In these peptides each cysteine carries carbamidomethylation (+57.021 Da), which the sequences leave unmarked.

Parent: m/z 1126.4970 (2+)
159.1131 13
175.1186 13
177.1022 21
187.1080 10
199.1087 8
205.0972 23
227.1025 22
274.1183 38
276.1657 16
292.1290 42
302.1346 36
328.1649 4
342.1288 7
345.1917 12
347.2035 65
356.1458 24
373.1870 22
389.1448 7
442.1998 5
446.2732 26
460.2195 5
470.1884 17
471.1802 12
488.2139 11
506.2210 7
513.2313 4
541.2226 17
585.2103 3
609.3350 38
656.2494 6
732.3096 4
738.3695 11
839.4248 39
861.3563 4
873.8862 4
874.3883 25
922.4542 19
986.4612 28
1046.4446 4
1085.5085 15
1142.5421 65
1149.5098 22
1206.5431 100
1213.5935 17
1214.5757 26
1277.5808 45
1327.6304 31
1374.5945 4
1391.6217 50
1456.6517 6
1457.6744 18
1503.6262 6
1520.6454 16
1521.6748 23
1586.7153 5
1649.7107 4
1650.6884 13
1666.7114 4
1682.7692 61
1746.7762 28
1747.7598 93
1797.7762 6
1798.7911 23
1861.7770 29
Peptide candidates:
1. GFSVDPEENAGYM[+15.9949]TEYVATR	confident
Mods: oxidation on M13 | Formula: C97H142N24O36S | Theoretical neutral mass: 2250.9739 Da | Error: +2.4 ppm | Bonds covered: 18 of 19 | Protein: Mitogen-activated protein kinase (mak1, A0A8S8ZXR9) | Protein positions: 173-192 | Taxon: Sordaria macrospora | Stretches of unproven order: G1-F2
Matched peaks:
159.1131 13 int. SV-CO
175.1186 13 y1
177.1022 21 a2
187.1080 10 int. SV
199.1087 8 int. PE-CO
205.0972 23 b2
227.1025 22 int. PE
274.1183 38 b3-H2O
276.1657 16 y2
292.1290 42 b3
302.1346 36 int. SVD
328.1649 4 ?
342.1288 7 int. DPE
345.1917 12 ?
347.2035 65 y3
356.1458 24 int. PEE
373.1870 22 b4-H2O
389.1448 7 ?
442.1998 5 ?
446.2732 26 y4
460.2195 5 ?
470.1884 17 int. PEEN
471.1802 12 ?
488.2139 11 b5-H2O
506.2210 7 b5
513.2313 4 ?
541.2226 17 int. PEENA
585.2103 3 ?
609.3350 38 y5
656.2494 6 ?
732.3096 4 b7
738.3695 11 y6
839.4248 39 y7
861.3563 4 b8
873.8862 4 y15++
874.3883 25 ?
922.4542 19 ?
986.4612 28 y8
1046.4446 4 b10
1085.5085 15 ?
1142.5421 65 y10-CH4SO
1149.5098 22 y9
1206.5431 100 y10
1213.5935 17 ?
1214.5757 26 ?
1277.5808 45 y11
1327.6304 31 y12-CH4SO
1374.5945 4 y12-NH3
1391.6217 50 y12
1456.6517 6 ?
1457.6744 18 ?
1503.6262 6 y13-NH3
1520.6454 16 ?
1521.6748 23 ?
1586.7153 5 ?
1649.7107 4 y14
1650.6884 13 ?
1666.7114 4 ?
1682.7692 61 y15-CH4SO
1746.7762 28 y15
1747.7598 93 ?
1797.7762 6 ?
1798.7911 23 ?
1861.7770 29 y16

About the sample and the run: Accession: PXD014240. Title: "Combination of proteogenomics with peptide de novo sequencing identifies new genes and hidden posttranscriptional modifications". The analysed material came from Sordaria macrospora. Experimental condition: strain: R19027 (wild type); genotype: wild type; genome: PRJNA391581; material: mycelium; time: 7 days; medium: BMM liquid medium; method: trypsin digestion, pH 8. enzyme=trypsin.